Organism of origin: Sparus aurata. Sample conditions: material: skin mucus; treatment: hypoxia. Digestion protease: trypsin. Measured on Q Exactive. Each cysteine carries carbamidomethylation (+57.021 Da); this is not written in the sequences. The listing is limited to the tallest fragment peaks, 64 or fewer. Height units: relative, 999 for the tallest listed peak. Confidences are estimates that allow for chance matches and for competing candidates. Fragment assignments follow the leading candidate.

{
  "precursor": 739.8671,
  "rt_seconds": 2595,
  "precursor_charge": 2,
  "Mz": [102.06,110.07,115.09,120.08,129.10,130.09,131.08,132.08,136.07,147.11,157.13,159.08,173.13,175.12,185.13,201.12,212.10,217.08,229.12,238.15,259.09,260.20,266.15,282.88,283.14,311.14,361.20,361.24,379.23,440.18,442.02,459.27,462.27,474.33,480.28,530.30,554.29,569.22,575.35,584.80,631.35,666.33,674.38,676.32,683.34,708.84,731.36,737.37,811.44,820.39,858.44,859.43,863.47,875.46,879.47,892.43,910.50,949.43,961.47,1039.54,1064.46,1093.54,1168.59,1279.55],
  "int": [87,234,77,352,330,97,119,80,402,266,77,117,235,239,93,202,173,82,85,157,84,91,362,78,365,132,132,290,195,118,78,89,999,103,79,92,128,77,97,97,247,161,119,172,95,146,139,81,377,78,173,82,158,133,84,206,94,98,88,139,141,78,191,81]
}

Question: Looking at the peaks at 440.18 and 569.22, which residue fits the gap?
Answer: A residue mass of 129.04, that of glutamate (E), matches the observed gap of 129.04.

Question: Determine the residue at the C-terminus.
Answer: The residue is lysine (K).

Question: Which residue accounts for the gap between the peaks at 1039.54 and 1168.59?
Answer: That is a gap of 129.05, so it matches glutamate (E) (residue mass 129.04).

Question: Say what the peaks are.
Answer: {"imm E": 102.06, "imm H": 110.07, "imm F": 120.08, "y1-H2O": 129.10, "y1-NH3": 130.09, "imm Y": 136.07, "y1": 147.11, "a2": 283.14, "b2": 311.14, "b3": 440.18, "b4": 569.22, "y9(2+)": 584.80, "y10(2+)": 666.33, "y5": 674.38, "precursor-NH3(2+)": 731.36, "y6": 811.44, "y7": 910.50, "y8": 1039.54, "y9": 1168.59}

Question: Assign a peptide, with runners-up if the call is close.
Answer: FYEEVHELERK (0.99)

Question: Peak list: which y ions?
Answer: y1, y5, y6, y7, y8, y9 and y10.